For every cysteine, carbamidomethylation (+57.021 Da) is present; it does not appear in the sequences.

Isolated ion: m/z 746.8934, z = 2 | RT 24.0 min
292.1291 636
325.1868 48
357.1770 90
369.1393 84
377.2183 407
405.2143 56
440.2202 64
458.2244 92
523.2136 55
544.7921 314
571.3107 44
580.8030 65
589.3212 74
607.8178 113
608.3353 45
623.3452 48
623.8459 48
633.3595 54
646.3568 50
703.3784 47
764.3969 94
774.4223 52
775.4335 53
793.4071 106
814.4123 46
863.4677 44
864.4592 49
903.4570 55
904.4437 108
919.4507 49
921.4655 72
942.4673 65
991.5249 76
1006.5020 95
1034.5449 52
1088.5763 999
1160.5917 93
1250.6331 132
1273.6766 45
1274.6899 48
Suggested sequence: YAGIPGAVMSGATAVK, high
PTMs: none
Molecular formula: C66H109N17O20S
Precursor error: -2.2 ppm
Explained intensity: 57%
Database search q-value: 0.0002
Order not fixed by the main ion series: Y1-G3, G6-A7, S10-K16
Peak labels:
ion	m/z
b3+	292.1291
internal GIPG	325.1868
a4+	377.2183
b4+	405.2143
y12++	544.7921
y7+	633.3595
y8+	764.3969
y9+	863.4677
y11+	991.5249
y12+	1088.5763

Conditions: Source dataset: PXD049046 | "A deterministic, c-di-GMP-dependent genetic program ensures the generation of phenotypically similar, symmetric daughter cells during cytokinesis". Sample source (organism): Myxococcus xanthus. Sample details: material: cells; treatment: biotin 100 µM and cephalexin 35 µg/ml; time: 4 h; medium: 1% CTT liquid medium; extract: streptavidin enrichment of biotinylated proteins, on-bead tryptic digest. Proteolysis: trypsin. Acquired on Orbitrap Exploris 480 with HCD.